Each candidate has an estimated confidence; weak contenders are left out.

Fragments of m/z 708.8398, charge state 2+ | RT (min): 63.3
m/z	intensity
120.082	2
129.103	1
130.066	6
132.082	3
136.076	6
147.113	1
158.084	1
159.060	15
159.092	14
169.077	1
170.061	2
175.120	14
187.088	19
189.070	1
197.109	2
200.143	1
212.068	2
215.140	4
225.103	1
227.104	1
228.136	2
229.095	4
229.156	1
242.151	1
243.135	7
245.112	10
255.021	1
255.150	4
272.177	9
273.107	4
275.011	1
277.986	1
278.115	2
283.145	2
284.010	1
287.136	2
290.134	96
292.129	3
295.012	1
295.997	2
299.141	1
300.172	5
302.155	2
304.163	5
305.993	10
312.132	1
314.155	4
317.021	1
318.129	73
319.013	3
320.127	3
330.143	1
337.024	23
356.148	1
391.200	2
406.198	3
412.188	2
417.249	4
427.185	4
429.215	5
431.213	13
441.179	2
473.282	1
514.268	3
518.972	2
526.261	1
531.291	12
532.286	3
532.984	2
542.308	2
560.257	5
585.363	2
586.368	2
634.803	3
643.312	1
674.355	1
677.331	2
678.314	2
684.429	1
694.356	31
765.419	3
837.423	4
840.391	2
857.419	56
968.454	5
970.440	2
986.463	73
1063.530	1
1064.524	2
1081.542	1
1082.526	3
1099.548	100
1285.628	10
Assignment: MWLEYYNLER
Confidence in the match: confident
PTMs: none; Monoisotopic mass: 1415.6544 Da; Precursor error: +7.5 ppm; Bond coverage: 9 of 9; Protein's organism: Homo sapiens; Observed mass: 1415.665 Da; Order not shown by the fragments: none
What each peak is:
- Y immonium, 136.08
- W immonium, 159.09
- y1, 175.12
- int LE-28, 215.14
- int NL, 228.14
- int LE, 243.14
- int WL-28, 272.18
- int YN, 278.12
- y2-17, 287.14
- a2, 290.13
- int WL, 300.17
- y2, 304.16
- b2, 318.13
- int YNL, 391.20
- int LEY, 406.20
- y3, 417.25
- y6^2, 429.22
- b3, 431.21
- int YYN, 441.18
- y4-17, 514.27
- y4, 531.29
- b4, 560.26
- y9-17^2, 634.80
- y9^2, 643.31
- y5-17, 677.33
- y5, 694.36
- y6-17, 840.39
- y6, 857.42
- y7-18, 968.45
- y7, 986.46
- y8-18, 1081.54
- y8-17, 1082.53
- y8, 1099.55
- y9, 1285.63

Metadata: The sample was obtained from Homo sapiens. Acquired with HCD fragmentation.